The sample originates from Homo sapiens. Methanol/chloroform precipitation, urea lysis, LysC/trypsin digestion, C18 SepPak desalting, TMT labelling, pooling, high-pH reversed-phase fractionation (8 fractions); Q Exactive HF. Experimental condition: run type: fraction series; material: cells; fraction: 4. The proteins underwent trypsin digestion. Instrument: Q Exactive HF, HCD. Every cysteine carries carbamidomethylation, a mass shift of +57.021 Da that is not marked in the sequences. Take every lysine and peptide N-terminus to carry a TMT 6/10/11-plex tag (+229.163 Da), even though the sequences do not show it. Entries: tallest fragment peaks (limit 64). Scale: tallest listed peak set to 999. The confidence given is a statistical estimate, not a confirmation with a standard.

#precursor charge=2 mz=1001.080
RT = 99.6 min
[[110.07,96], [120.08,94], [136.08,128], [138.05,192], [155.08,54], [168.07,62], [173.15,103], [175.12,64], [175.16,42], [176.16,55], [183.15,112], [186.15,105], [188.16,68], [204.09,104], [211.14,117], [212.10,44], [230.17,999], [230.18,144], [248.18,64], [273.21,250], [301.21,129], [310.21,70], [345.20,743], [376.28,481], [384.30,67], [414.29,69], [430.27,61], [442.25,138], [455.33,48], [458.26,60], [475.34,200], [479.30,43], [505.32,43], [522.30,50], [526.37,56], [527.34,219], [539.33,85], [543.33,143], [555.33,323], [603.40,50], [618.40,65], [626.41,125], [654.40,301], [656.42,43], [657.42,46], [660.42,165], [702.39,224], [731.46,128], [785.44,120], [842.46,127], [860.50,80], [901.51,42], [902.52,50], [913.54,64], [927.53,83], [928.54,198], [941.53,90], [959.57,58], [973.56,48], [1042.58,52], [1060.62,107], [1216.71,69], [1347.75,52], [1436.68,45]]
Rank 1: DPIVMGVTVEAGQVK - very strong
Mods: only the fixed ones; Chemical formula: C83[13C]8H155N19[15N]2O26S; Calculated monoisotopic mass: 2000.1382 Da; Matched intensity: 60%; Bond coverage: 14 of 14; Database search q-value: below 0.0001; Protein: Eukaryotic translation initiation factor 5B (EIF5B, O60841); Location: 1106-1120; Protein's organism: Homo sapiens; Precursor neutral mass: 2000.145 Da; Stretches of unproven order: none
Annotated peaks: 230.17 cleaved tag, 345.20 b1, 376.28 y1, 555.33 b3, 654.40 b4, 527.34 a3, 475.34 y2, 660.42 y4, 442.25 b2, 731.46 y5, 842.46 b6, 626.41 a4, 785.44 b5, 211.14 internal PI, 183.15 internal PI-CO, 1060.62 y8, 941.53 b7, 860.50 y6, 310.21 internal PIV, 1216.71 y10, 913.54 a7, 959.57 y7, 1347.75 y11, 1042.58 b8, 522.30 y8-NH3²⁺, 603.40 y3